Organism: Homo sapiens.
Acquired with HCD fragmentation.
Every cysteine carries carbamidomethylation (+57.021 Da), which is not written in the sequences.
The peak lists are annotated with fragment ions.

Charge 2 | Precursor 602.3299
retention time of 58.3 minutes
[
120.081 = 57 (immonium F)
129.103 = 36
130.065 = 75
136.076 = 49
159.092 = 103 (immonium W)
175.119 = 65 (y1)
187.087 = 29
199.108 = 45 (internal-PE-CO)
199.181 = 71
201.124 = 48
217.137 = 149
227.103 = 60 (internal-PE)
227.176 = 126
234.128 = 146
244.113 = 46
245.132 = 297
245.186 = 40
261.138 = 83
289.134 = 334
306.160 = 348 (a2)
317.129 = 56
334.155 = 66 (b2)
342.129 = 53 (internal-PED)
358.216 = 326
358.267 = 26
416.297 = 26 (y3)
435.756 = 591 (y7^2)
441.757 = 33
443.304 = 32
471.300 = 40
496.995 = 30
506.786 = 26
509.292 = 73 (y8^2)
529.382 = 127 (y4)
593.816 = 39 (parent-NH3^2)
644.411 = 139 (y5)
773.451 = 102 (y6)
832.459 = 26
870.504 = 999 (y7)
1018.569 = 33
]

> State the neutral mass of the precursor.
1202.645 Da, the result of (m/z minus 1.00728) times 2.

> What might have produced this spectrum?
WFPEDIKIR (0.99)